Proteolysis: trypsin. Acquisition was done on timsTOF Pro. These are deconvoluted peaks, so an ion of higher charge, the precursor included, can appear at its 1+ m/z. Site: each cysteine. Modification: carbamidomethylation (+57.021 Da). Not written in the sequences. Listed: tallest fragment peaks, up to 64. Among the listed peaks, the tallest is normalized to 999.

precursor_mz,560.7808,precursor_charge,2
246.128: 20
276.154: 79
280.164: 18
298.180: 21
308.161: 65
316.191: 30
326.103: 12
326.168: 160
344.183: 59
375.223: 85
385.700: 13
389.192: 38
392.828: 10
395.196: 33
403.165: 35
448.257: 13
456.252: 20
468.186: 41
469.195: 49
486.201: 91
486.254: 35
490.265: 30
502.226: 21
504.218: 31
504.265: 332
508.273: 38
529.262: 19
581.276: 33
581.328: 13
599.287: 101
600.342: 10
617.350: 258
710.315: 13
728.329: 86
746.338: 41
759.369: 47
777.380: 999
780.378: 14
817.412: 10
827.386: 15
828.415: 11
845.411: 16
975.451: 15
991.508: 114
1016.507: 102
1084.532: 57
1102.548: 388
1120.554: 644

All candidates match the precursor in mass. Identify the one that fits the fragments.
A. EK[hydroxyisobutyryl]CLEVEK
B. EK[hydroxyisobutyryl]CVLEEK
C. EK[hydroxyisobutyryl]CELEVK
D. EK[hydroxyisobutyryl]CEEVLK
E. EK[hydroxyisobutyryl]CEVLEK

EK[hydroxyisobutyryl]CLEVEK, choice A. Matched b and y ions per candidate: 11 for A, 8 for B, 8 for C, 6 for D and 8 for E.

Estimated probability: 90%
Peak annotations: 276.154 y2 +EK | 375.223 y3 +V | 504.265 y4 +E | 617.350 y5 +L | 777.380 y6 +C | 389.192 y6(2+) | 991.508 y7 +K[hydroxyisobutyryl] | 344.183 b2 +EK[hydroxyisobutyryl] | 504.218 b3 +C | 746.338 b5 +LE | 845.411 b6 +V | 486.254 y4-H2O | 759.369 y6-H2O | 326.168 b2-H2O | 486.201 b3-H2O | 599.287 b4-H2O | 728.329 b5-H2O | 827.386 b6-H2O | 316.191 a2 | 817.412 a6 | 1120.554 precursor | 403.165 CLE internal